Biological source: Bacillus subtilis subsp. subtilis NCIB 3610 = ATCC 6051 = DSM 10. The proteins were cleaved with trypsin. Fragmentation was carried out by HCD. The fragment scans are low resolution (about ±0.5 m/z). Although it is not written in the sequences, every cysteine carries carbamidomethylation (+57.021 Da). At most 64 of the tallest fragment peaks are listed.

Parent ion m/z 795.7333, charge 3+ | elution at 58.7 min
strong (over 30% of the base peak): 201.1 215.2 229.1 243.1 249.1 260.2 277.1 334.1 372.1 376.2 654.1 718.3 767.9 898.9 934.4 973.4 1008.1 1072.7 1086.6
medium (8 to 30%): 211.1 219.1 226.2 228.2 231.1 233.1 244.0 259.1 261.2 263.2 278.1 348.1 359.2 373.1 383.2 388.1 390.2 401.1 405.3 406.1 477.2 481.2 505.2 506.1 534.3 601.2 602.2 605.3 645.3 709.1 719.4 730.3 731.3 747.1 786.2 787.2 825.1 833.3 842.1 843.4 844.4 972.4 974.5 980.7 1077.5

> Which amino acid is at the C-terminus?
R, arginine.

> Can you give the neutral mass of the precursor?
Result 2384.178 Da; calc: (m/z − 1.00728) × 3.

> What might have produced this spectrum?
LEEFAFDVKPQTFDLAEMVR - very strong

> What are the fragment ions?
405.3  y3
534.3  y4
718.3  y6
833.3  y7
654.1  y11++
825.1  y14++
898.9  y15++
934.4  y16++
243.1  b2
372.1  b3
388.1  y3-NH3
215.2  a2
605.3  y5 or y10++
767.9  y13++ or b13-H2O++
373.1  b3 isotope
719.4  y6 isotope

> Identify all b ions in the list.
b2 and b3.

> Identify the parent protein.
Sensor histidine kinase YvcQ (yvcQ, O06979), residues 187 to 206.

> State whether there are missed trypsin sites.
The peptide contains none.